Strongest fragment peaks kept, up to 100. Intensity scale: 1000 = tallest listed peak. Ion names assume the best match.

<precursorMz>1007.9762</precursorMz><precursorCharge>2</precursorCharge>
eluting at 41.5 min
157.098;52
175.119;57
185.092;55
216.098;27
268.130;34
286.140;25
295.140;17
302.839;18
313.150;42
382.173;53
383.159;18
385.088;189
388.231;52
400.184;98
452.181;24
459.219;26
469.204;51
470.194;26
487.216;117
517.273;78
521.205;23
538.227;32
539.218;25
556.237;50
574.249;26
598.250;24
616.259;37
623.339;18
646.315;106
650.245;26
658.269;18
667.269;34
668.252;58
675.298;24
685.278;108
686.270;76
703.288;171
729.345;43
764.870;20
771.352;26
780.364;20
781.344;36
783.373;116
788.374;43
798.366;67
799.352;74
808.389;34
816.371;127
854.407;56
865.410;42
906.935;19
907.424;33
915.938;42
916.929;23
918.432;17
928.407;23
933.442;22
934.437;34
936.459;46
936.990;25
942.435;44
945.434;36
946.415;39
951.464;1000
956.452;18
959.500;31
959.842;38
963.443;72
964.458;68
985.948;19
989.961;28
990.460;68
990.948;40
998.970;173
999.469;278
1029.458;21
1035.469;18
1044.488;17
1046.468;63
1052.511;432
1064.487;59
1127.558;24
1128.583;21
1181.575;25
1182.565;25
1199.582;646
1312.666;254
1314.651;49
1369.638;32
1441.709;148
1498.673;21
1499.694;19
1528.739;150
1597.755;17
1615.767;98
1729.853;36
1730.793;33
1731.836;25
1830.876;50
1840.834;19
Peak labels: 175.12 -> y1 +R, 388.23 -> y3 +NV, 517.27 -> y4 +E, 646.32 -> y5 +E, 783.37 -> y6 +H, 854.41 -> y7 +A, 951.46 -> y8 +P, 1052.51 -> y9 +T, 1199.58 -> y10 +F, 1312.67 -> y11 +I, 1441.71 -> y12 +E, 1528.74 -> y13 +S, 764.87 -> y13(2+), 1615.77 -> y14 +S, 808.39 -> y14(2+), 865.41 -> y15(2+) +N, 1830.88 -> y16 +T, 915.94 -> y16(2+), 964.46 -> y17(2+) +P, 185.09 -> b2 +SP, 286.14 -> b3 +T, 400.18 -> b4 +N, 487.22 -> b5 +S, 574.25 -> b6 +S, 703.29 -> b7 +E, 816.37 -> b8 +I, 963.44 -> b9 +F, 1064.49 -> b10 +T, 1369.64 -> b13 +PAH, 1498.67 -> b14 +E, 1840.83 -> b17 +ENV, 934.44 -> y8-NH3, 1181.58 -> y10-H2O, 1182.57 -> y10-NH3, 1597.76 -> y14-H2O, 906.94 -> y16-H2O(2+), 907.42 -> y16-NH3(2+), 268.13 -> b3-H2O, 382.17 -> b4-H2O, 383.16 -> b4-NH3, 469.20 -> b5-H2O, 556.24 -> b6-H2O, 685.28 -> b7-H2O, 798.37 -> b8-H2O, 799.35 -> b8-NH3, 945.43 -> b9-H2O, 946.42 -> b9-NH3, 1046.47 -> b10-H2O, 157.10 -> a2, 459.22 -> a5, 675.30 -> a7, 788.37 -> a8, 998.97 -> precursor-H2O(2+), 999.47 -> precursor-NH3(2+), 216.10 -> TN internal, 295.14 -> PTN-H2O internal, 313.15 -> PTN internal, 616.26 -> PTNSSE internal
Potential peptides:
1) SPTNSSEIFTPAHEENVR 99%
Elemental formula: C85H131N25O32; Precursor error: -0.7 ppm; Intensity explained: 80%; From protein: Mapk-regulated corepressor-interacting protein 1 (Mcrip1, Q3UGS4)

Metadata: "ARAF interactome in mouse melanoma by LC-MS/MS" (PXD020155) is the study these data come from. Organism: Mus musculus. Sample details: strain: NRAS-mutated mouse melanoma cells; material: cultured melanoma cells; medium: HAM F-12 with 10% fetal bovine serum; extract: anti-ARAF immunoprecipitation, on-bead tryptic digest. Proteins were subjected to digestion with trypsin. MS/MS on Q Exactive HF-X, fragmentation by HCD.